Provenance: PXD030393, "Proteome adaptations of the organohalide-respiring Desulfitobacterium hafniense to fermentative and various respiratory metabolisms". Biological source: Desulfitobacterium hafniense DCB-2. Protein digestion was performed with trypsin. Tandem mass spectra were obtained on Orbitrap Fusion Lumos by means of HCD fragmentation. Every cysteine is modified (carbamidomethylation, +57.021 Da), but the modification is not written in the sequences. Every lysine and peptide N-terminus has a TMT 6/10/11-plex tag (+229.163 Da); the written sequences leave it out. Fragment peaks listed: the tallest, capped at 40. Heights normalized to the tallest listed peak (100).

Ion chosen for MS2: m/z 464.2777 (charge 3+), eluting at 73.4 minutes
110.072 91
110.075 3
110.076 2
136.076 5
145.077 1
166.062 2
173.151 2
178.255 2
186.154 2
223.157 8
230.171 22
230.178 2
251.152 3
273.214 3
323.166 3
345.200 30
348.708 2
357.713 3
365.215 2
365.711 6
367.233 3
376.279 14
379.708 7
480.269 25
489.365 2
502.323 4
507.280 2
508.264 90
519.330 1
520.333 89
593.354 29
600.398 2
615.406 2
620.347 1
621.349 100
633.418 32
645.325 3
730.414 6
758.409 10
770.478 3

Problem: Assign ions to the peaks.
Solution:
y1 +K	376.279
y3 +GS	520.333
y4 +I	633.418
y5 +H	770.478
b1 +D	345.200
b2 +Y	508.264
b3 +I	621.349
b4 +H	758.409
b4^2	379.708
y2-18^2	223.157
y3-18	502.323
y4-18	615.406
a2	480.269
a3	593.354
a4	730.414
internal-IH	251.152
imm. H	110.072
imm. Y	136.076
tag ion	230.171

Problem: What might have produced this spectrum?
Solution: DYIHIGSK (confidence 0.99)

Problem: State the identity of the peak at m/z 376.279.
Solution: Ion y1 is the peak at m/z 376.279: the last residue (K), charge 1+.

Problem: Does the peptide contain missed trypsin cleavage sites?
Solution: No missed cleavages.

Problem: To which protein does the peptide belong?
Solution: ABC transporter substrate-binding protein (Dhaf_4685, B8FXT1), residues 73 to 80.

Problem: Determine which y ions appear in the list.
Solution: y1, y3, y4 and y5.